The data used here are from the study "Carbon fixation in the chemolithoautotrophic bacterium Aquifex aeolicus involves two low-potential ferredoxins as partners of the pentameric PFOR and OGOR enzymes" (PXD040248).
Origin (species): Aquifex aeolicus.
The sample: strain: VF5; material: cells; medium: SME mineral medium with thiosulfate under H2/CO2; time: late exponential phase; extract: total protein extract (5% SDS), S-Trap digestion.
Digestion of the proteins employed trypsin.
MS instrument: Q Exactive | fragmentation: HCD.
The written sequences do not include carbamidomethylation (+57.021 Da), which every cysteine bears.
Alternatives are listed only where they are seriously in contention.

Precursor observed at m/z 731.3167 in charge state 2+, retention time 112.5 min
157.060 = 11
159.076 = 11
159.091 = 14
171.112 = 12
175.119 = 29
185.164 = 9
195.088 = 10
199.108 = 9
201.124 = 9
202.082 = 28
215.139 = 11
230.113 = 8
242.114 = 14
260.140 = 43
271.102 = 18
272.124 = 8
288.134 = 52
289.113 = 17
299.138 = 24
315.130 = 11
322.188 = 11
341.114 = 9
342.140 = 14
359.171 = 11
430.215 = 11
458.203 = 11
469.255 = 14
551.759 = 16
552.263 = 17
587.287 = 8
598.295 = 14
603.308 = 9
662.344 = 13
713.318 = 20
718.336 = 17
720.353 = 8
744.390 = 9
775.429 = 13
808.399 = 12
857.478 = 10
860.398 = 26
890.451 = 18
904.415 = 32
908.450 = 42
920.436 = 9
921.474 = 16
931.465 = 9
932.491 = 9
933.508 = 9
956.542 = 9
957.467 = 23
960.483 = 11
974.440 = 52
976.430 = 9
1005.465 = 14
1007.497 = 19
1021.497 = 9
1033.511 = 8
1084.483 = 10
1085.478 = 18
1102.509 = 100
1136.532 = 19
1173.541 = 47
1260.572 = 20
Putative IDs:
1) SNSAQNFDEFFR: very likely
Theoretical neutral mass: 1460.6321 Da; Precursor mass error: -9.0 ppm; Intensity explained: 43%; Source protein: Uncharacterized protein aq_aa20 (aq_aa20, O66411); Protein positions: 9-20; Protein's organism: Aquifex aeolicus; Order not shown by the fragments: S1-N2
Matched peaks:
157.060 = 11 <?>
159.076 = 11 <internal-SA>
159.091 = 14 <?>
171.112 = 12 <?>
175.119 = 29 <y1>
185.164 = 9 <?>
195.088 = 10 <?>
199.108 = 9 <?>
201.124 = 9 <?>
202.082 = 28 <b2>
215.139 = 11 <?>
230.113 = 8 <?>
242.114 = 14 <?>
260.140 = 43 <?>
271.102 = 18 <b3-H2O>
272.124 = 8 <?>
288.134 = 52 <?>
289.113 = 17 <b3>
299.138 = 24 <?>
315.130 = 11 <?>
322.188 = 11 <y2>
341.114 = 9 <?>
342.140 = 14 <b4-H2O>
359.171 = 11 <?>
430.215 = 11 <?>
458.203 = 11 <?>
469.255 = 14 <y3>
551.759 = 16 <y8++>
552.263 = 17 <y8++ iso1>
587.287 = 8 <?>
598.295 = 14 <y4>
603.308 = 9 <?>
662.344 = 13 <?>
713.318 = 20 <y5>
718.336 = 17 <?>
720.353 = 8 <?>
744.390 = 9 <?>
775.429 = 13 <?>
808.399 = 12 <?>
857.478 = 10 <?>
860.398 = 26 <y6>
890.451 = 18 <?>
904.415 = 32 <?>
908.450 = 42 <?>
920.436 = 9 <?>
921.474 = 16 <?>
931.465 = 9 <?>
932.491 = 9 <?>
933.508 = 9 <?>
956.542 = 9 <?>
957.467 = 23 <?>
960.483 = 11 <?>
974.440 = 52 <y7>
976.430 = 9 <?>
1005.465 = 14 <?>
1007.497 = 19 <?>
1021.497 = 9 <?>
1033.511 = 8 <?>
1084.483 = 10 <y8-H2O>
1085.478 = 18 <y8-NH3>
1102.509 = 100 <y8>
1136.532 = 19 <?>
1173.541 = 47 <y9>
1260.572 = 20 <y10>